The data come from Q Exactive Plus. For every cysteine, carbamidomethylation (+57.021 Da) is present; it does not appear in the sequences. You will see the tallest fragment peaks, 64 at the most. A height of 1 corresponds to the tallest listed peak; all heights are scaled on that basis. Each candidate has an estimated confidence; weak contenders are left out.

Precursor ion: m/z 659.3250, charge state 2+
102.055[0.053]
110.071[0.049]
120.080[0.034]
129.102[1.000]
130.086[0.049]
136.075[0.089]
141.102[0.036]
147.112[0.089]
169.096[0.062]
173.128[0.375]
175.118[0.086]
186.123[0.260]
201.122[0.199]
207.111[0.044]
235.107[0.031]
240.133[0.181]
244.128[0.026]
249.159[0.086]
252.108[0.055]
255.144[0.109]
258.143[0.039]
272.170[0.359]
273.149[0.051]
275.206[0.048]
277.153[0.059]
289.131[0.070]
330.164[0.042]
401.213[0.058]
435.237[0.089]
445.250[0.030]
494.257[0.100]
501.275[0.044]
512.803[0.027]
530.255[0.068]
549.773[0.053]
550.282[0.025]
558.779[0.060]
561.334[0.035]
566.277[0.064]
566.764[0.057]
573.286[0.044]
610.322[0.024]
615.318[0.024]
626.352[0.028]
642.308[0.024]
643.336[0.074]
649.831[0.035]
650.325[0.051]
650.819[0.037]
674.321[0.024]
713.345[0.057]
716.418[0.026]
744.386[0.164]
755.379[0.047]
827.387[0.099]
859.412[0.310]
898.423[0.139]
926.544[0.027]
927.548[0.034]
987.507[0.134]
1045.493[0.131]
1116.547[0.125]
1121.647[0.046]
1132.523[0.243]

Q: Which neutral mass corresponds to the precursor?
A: 1316.635 Da; that is (m/z − 1.00728) times 2.

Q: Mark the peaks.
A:
  120.080 imm. F
  129.102 y1-H2O
  130.086 y1-NH3
  147.112 y1
  169.096 b2-NH3
  186.123 b2
  255.144 b3-H2O
  275.206 y2
  435.237 y3
  566.277 y4
  566.764 y9 2+
  713.345 y5
  827.387 y6
  898.423 y7
  1045.493 y8
  1132.523 y9

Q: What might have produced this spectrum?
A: GKSFANFMCKK (0.99)

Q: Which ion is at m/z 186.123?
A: The peak at m/z 186.123 is b2: the first 2 residues (GK), charge 1+.

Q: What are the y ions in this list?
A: y1, y2, y3, y4, y5, y6, y7, y8 and y9.